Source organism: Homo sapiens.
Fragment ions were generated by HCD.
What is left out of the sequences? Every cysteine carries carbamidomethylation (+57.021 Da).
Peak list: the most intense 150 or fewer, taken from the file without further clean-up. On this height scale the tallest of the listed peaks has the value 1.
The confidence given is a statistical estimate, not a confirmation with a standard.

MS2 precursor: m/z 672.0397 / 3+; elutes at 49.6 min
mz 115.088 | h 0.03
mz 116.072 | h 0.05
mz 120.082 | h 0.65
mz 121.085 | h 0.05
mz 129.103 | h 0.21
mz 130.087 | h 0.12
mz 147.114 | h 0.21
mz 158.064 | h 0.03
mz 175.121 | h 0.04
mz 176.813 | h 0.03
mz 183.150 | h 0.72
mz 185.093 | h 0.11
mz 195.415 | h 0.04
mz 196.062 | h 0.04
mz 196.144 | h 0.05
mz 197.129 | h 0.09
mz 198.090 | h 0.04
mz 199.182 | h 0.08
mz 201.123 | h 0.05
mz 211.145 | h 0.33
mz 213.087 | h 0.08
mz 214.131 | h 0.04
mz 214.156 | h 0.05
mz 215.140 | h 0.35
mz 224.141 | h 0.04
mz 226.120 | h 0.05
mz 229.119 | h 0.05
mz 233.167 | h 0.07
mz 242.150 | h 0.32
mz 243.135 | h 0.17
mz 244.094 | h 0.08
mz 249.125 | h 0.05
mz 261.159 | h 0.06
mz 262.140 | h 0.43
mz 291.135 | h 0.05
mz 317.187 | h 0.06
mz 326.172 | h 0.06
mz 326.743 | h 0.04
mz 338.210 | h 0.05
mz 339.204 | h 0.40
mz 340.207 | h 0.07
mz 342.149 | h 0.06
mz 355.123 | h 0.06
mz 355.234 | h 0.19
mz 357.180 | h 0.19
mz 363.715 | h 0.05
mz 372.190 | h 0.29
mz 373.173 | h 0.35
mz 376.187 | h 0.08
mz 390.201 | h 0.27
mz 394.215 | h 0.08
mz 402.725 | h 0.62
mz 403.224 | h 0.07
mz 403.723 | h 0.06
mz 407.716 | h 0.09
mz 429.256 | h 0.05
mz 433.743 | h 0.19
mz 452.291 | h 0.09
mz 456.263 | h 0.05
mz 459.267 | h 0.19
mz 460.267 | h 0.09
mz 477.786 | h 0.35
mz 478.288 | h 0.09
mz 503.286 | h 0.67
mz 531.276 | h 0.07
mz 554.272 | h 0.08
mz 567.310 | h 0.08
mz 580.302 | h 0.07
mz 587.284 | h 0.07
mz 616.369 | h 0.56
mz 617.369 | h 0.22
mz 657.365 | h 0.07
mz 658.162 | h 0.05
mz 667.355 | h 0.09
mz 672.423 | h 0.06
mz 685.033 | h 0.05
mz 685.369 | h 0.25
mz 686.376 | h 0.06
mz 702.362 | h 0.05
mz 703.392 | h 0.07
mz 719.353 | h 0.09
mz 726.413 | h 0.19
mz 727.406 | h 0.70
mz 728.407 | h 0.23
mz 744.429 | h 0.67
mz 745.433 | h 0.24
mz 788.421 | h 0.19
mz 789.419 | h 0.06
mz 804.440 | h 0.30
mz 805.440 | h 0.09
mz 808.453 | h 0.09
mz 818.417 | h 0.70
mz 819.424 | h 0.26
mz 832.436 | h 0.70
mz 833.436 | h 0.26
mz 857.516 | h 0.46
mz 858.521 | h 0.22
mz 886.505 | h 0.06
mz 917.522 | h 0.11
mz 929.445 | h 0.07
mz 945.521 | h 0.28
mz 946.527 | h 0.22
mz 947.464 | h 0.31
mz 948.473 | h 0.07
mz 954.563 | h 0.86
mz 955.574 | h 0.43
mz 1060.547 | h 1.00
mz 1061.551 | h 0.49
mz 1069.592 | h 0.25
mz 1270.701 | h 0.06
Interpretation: IN[Deamidated]VKQTFIDPLQLLQDK
ID confidence: 0.90
Also possible: none found
Mods: deamidation on N2
Formula: C92H152N22O28
Calculated mass: 2013.1146 Da
Cleavages seen: 10 of 16
Peak assignments:
| m/z | ion |
|---|---|
| 147.114 | y1 +K |
| 262.140 | y2 +D |
| 390.201 | y3 +Q |
| 503.286 | y4 +L |
| 616.369 | y5 +L |
| 744.429 | y6 +Q |
| 857.516 | y7 +L |
| 429.256 | y7++ |
| 954.563 | y8 +P |
| 477.786 | y8++ |
| 1069.592 | y9 +D |
| 229.119 | b2 +IN[Deamidated] |
| 1270.701 | b11 |
| 129.103 | y1-H2O |
| 130.087 | y1-NH3 |
| 372.190 | y3-H2O |
| 373.173 | y3-NH3 |
| 726.413 | y6-H2O |
| 727.406 | y6-NH3 |
| 363.715 | y6-H2O++ |
| 567.310 | b5-NH3 |
| 201.123 | a2 |
| 183.150 | int(PL-CO) |
| 185.093 | int(DP-CO) |
| 211.145 | int(PL) |
| 213.087 | int(DP) |
| 214.156 | int(LQ-CO) |
| 233.167 | int(FI-CO) |
| 242.150 | int(LQ) |
| 244.094 | int(QD) |
| 249.125 | int(TF) |
| 261.159 | int(FI) |
| 326.172 | int(IDP) |
| 339.204 | int(PLQ) |
| 355.234 | int(LQL) |
| 357.180 | int(LQD) |
| 376.187 | int(FID) |
| 452.291 | int(PLQL) |
| 120.082 | imm(F) |
| 121.085 | imm(F) M+1 |
| 340.207 | int(PLQ) M+1 |
| 478.288 | y8++ M+1 |
| 617.369 | y5 M+1 |
| 728.407 | y6-NH3 M+1 |
| 745.433 | y6 M+1 |
| 858.521 | y7 M+1 |
| 955.574 | y8 M+1 |